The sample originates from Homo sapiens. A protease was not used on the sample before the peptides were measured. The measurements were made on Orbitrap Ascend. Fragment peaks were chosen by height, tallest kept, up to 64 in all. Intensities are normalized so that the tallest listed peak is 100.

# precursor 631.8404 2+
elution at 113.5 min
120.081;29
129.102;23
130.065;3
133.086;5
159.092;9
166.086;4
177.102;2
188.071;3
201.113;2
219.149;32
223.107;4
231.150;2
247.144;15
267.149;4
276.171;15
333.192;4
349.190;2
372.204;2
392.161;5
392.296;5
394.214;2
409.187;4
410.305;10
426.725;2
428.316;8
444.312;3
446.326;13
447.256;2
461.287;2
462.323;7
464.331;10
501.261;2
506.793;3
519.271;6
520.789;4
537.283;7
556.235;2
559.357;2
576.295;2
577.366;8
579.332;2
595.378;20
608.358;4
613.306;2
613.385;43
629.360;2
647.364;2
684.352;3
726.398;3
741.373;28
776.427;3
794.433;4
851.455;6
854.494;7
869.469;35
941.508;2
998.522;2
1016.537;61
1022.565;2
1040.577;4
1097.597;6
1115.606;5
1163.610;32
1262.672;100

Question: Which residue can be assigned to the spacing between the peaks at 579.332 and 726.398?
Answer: The distance between the peaks is 147.066, which fits the residue mass of phenylalanine (F), 147.068.

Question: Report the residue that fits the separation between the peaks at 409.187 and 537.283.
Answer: Difference 128.096, in line with lysine (K) (residue mass 128.095).

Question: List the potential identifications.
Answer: VFFKGFKWGF, probability 99%

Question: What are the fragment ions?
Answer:
mz,ion
120.08,F immonium
159.09,W immonium
166.09,y1
219.15,a2
223.11,y2
247.14,b2
276.17,FK internal
333.19,FKG internal
372.20,KWG internal
394.21,b3
409.19,y3
426.73,y7-NH3++
461.29,KGFK internal
519.27,y4-H2O
520.79,b8++
537.28,y4
579.33,b5
684.35,y5
726.40,b6
741.37,y6
854.49,b7
869.47,y7
1016.54,y8
1022.57,b8-H2O
1040.58,b8
1097.60,b9
1163.61,y9
1262.67,prec

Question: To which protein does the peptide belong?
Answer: NADH dehydrogenase [ubiquinone] 1 beta subcomplex subunit 3 (NDUFB3, O43676), residues 66 to 75.